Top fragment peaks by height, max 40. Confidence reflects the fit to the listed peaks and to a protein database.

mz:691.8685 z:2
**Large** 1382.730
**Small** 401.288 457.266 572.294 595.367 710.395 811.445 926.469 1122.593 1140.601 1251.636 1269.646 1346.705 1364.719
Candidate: IEK(+86.04)DTDGHLIR
Estimated confidence: 90%
Mass error: +1.7 ppm; Matched intensity: 95%; Bonds covered: 7 of 10; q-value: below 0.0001; Source protein: Na(+)/H(+) exchange regulatory cofactor NHE-RF3 (Pdzk1, Q9JIL4); Residues the ladder does not order: G7-H8, L9-R11
Annotated peaks: y3 401.29, y5 595.37, y6 710.40, y7 811.45, y8 926.47, y9 1140.60, y10 1269.65, b3 457.27, b4 572.29, y9-H2O 1122.59, y10-H2O 1251.64, p 1382.73

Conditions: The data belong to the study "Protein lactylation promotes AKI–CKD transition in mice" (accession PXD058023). The sample material stems from Mus musculus. Experimental condition: material: kidney. Cleavage enzyme: trypsin. Source instrument: timsTOF Pro. These are deconvoluted peaks, so an ion of higher charge, the precursor included, can appear at its 1+ m/z.